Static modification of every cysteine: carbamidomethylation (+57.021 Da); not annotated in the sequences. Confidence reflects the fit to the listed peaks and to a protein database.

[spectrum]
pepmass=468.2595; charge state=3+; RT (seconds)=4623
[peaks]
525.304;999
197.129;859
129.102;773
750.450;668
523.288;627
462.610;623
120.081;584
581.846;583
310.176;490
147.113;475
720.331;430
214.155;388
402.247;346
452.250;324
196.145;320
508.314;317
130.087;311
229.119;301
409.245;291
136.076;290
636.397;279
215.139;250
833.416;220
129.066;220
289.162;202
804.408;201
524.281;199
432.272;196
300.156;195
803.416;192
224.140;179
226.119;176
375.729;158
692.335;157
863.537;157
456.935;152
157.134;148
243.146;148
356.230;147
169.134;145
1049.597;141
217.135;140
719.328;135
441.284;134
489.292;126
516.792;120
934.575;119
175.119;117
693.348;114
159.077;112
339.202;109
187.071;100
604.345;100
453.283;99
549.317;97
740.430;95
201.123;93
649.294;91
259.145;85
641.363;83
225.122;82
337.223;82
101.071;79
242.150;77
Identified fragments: 175.119 -> y1 +R, 289.162 -> y2 +N, 402.247 -> y3 +L, 549.317 -> y4 +F, 803.416 -> y7 +GNT[Dehydrated], 356.230 -> b3 +KLN, 453.283 -> b4 +P, 339.202 -> b3-NH3, 120.081 -> Imm-F
Rank 1: KLNPFGNT[Dehydrated]FLNR (very weak, 35%)

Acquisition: The analysed material came from Mus musculus. MTBE/MeOH/NH4Cl extraction; protein pellet lysed in urea, reduced, alkylated, trypsin digested, C18 desalted; nanoLC Q Exactive HF-X, DDA, positive mode. Sample conditions: genotype: wild type; health: healthy. Enzyme used for proteolysis: trypsin. Instrument: Q Exactive HF-X; fragmentation: HCD.